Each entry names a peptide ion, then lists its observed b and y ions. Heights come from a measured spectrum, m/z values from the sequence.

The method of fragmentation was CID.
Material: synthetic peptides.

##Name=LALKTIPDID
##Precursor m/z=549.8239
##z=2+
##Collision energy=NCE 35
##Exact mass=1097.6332
 mass/charge           RA        label
--------------------------------------
     185.128            8          b2+
     247.129            6          y2+
     298.213            3          b3+
     362.156            1          y3+
     401.221            2         y7++
     426.307            9          b4+
     457.763            5         y8++
     459.209          100          y4+
     483.305           80         b9++
     493.282            4         y9++
     527.355           14          b5+
     572.293            6          y5+
     640.439           93          b6+
     673.340            4          y6+
     737.492            3          b7+
     801.435            4          y7+
     852.519           39          b8+
     914.519           17          y8+
     965.603            5          b9+
     985.556            2          y9+

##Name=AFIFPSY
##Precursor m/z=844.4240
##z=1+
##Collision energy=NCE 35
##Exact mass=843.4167
 mass/charge           RA        label
--------------------------------------
     269.113            5          y2+
     332.197           15          b3+
     366.166          100          y3+
     479.265           23          b4+
     513.234           40          y4+
     576.318           10          b5+
     626.318            7          y5+
     663.350           22          b6+

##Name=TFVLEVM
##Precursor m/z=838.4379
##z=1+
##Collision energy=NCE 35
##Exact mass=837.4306
 mass/charge           RA        label
--------------------------------------
     249.127            1          y2+
     348.192            5          b3+
     378.169            2          y3+
     461.276            3          b4+
     491.253            4          y4+
     590.322           34          y5+
     689.387          100          b6+

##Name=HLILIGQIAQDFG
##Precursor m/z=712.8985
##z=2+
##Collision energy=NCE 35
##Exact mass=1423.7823
 mass/charge           RA        label
--------------------------------------
     223.108            6          y2+
     251.150            4          b2+
     324.216            1         b6++
     338.135            7          y3+
     364.234           10          b3+
     444.787            3         b8++
     466.193           12          y4+
     477.318           22          b4+
     480.305            7         b9++
     537.230           26          y5+
     544.335            7        b10++
     590.402           69          b5+
     601.848           65        b11++
     647.424           14          b6+
     650.314           36          y6+
     675.382          100        b12++
     775.482           27          b7+
     778.373            4          y7+
     835.394           48          y8+
     888.567           55          b8+
     948.479           17          y9+
     959.604           30          b9+
    1061.563           19         y10+
    1087.662           29         b10+
    1174.647            1         y11+
    1202.689           23         b11+